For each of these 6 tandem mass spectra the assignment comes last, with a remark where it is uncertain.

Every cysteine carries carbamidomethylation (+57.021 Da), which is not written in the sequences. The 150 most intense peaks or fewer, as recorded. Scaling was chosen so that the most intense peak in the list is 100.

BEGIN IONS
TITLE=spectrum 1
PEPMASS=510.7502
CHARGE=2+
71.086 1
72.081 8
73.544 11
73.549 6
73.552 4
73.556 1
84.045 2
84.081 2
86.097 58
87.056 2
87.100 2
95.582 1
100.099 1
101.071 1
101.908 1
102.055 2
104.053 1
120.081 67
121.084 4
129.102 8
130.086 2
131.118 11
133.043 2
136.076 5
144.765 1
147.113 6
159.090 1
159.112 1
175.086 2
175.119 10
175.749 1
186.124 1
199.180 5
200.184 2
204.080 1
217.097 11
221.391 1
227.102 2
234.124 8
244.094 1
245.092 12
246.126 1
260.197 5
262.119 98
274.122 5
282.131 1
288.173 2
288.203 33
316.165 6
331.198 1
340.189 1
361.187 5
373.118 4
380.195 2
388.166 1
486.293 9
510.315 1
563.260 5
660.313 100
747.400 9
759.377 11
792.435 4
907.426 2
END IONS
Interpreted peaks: none made
Putative IDs: no confident match
Precursor neutral mass: 1019.486 Da

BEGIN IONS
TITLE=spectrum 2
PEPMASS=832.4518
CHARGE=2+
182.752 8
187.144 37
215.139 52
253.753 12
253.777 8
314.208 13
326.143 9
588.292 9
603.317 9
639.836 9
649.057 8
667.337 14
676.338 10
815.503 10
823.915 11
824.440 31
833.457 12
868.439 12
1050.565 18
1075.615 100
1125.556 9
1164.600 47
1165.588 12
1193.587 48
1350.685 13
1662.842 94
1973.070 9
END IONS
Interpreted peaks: none made
Putative IDs: unknown
Precursor neutral mass: 1662.889 Da

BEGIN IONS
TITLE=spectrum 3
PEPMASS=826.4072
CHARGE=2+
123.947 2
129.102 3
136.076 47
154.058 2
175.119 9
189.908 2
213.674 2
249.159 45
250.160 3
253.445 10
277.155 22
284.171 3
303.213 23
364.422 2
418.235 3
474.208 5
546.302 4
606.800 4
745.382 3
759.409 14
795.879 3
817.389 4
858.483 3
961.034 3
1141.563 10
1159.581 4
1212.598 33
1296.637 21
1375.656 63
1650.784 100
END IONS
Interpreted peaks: none made
Putative IDs: no peptide assigned
Precursor neutral mass: 1650.800 Da

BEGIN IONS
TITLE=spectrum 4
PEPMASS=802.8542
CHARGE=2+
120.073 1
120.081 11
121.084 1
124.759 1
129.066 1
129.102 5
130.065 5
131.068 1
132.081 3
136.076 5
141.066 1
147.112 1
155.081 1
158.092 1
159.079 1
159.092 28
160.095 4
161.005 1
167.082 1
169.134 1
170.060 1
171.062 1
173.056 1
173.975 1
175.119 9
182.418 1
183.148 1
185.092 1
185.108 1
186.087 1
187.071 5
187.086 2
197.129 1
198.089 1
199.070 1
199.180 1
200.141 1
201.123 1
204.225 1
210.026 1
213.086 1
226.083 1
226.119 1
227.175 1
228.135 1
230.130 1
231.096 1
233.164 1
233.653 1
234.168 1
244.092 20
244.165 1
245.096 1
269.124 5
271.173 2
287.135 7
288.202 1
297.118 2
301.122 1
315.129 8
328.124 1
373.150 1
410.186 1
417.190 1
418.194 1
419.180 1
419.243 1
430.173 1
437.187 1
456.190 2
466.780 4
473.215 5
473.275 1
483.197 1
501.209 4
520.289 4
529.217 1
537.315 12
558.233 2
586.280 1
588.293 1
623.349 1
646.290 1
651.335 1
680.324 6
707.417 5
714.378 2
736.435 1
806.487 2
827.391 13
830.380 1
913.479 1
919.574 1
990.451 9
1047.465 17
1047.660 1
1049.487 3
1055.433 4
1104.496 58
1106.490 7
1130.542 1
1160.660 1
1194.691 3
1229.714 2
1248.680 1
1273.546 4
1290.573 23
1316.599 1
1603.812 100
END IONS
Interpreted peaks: none made
Putative IDs: not identified
Precursor neutral mass: 1603.694 Da

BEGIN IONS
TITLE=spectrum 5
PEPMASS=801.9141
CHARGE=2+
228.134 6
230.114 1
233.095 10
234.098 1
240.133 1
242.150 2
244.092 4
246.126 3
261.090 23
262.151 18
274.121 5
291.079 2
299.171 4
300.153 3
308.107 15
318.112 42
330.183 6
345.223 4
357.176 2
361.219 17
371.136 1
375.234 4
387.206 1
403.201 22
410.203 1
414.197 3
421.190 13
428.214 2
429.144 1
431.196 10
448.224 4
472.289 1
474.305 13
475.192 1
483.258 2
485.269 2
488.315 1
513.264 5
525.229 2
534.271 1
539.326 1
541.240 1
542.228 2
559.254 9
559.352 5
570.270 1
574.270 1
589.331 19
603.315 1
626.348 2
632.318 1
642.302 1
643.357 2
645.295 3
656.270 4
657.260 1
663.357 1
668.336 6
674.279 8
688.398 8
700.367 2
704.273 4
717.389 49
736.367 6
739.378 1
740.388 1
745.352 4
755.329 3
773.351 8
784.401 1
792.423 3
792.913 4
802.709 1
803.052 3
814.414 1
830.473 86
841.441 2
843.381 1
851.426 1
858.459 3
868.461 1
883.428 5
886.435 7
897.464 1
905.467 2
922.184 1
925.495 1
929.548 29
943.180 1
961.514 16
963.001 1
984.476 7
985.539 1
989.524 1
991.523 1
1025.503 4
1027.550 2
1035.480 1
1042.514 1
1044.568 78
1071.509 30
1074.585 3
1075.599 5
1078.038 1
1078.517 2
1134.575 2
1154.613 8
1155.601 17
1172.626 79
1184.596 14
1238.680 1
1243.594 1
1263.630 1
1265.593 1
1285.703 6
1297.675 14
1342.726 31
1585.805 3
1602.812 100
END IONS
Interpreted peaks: none made
Putative IDs: not identified
Precursor neutral mass: 1601.814 Da

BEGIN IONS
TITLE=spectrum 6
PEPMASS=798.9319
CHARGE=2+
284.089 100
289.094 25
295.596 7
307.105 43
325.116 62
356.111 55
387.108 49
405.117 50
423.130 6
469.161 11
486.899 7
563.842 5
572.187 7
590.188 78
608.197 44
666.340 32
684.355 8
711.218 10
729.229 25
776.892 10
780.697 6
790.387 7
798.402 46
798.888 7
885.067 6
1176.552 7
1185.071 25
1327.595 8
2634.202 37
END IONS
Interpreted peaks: none made
Putative IDs: no peptide assigned
Precursor neutral mass: 1595.849 Da

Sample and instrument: Taxonomy: Nematostella vectensis. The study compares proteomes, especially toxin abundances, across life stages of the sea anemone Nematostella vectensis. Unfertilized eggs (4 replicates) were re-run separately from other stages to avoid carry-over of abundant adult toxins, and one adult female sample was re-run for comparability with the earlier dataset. The protease used was trypsin. Spectra from Q Exactive. Fragment peaks have been charge-reduced to 1+ wherever their charge could be determined.